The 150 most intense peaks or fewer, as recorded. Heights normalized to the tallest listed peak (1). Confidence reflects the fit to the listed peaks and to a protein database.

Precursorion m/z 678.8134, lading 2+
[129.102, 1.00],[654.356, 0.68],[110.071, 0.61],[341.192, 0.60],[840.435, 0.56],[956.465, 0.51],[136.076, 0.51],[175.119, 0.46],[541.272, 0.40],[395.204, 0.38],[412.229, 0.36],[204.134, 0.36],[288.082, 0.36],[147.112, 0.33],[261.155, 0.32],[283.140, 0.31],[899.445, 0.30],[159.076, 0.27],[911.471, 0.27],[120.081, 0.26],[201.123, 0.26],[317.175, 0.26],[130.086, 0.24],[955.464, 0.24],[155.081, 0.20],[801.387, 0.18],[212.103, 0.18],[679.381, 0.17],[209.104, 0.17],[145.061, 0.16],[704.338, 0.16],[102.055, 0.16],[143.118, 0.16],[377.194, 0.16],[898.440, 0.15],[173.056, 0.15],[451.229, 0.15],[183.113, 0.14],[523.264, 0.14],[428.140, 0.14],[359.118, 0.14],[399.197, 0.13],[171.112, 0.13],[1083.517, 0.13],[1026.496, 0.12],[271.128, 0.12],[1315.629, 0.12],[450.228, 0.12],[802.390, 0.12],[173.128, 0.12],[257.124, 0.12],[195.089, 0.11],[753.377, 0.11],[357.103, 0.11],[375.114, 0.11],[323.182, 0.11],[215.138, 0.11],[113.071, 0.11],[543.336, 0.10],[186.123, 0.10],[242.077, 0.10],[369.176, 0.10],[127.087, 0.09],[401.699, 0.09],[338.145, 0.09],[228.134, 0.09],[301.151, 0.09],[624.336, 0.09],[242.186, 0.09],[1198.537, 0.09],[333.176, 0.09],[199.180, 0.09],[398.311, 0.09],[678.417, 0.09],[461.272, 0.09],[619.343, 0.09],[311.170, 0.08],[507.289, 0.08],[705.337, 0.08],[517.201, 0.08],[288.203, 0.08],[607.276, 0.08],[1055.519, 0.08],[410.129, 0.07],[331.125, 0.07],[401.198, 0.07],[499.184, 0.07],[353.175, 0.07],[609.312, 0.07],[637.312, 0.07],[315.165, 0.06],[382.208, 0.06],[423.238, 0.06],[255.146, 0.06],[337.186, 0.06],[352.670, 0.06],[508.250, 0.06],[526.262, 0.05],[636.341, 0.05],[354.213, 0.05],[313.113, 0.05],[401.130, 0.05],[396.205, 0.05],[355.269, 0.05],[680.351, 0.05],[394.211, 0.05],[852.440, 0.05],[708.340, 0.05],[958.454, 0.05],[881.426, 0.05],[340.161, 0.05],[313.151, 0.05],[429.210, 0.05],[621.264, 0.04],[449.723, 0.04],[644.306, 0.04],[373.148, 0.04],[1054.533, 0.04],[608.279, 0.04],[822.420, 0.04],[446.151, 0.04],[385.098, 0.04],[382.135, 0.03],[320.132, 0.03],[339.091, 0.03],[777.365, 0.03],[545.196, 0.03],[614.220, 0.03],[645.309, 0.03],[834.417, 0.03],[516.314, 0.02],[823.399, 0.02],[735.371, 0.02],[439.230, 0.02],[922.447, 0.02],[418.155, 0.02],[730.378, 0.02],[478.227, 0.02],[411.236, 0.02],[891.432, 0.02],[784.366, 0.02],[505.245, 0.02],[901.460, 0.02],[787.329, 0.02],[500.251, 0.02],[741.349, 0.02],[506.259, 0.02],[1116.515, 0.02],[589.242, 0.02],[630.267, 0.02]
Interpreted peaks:
- y1 +K, 147.11
- y2 +G, 204.13
- y3 +H, 341.19
- y4 +A, 412.23
- y5 +E, 541.27
- y6 +L, 654.36
- y7 +W, 840.44
- y8 +A, 911.47
- y9 +D, 1026.50
- y10 +G, 1083.52
- y11 +N(+0.98), 1198.54
- b2 +AS, 159.08
- b4 +N(+0.98)G, 331.13
- b5 +D, 446.15
- y1-H2O, 129.10
- y1-NH3, 130.09
- y2-H2O, 186.12
- y3-H2O, 323.18
- y4-NH3, 395.20
- y5-H2O, 523.26
- y6-H2O, 636.34
- y7-H2O, 822.42
- b4-H2O, 313.11
- b5-H2O, 428.14
- a5, 418.16
- N(+0.98)GD internal, 288.08
- EAH-H2O internal, 320.13
- EAH internal, 338.15
- N(+0.98)GDA internal, 359.12
- DAW internal, 373.15
- SN(+0.98)GD internal, 375.11
- WLE internal, 429.21
- LEAH internal, 451.23
- AWLE internal, 500.25
- Imm-E, 102.06
- Imm-H, 110.07
- y4-NH3 M+1, 396.21
Match: ASN(+0.98)GDAWLEAHGK
Estimated probability: 99%
Modifications: deamidation on N3; Calculated monoisotopic mass: 1355.6106 Da; Explained intensity: 43%; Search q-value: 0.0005; Protein match: Putative heat shock protein 70 (Hsp70) (A0A3Q0KK62); Taxon: Schistosoma mansoni; Neutral mass: 1355.612 Da

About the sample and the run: The sample originates from Schistosoma mansoni. Conditions of this sample: material: male head; time: adult, 45 days after mouse infection; sex: male. Protein cleavage by trypsin.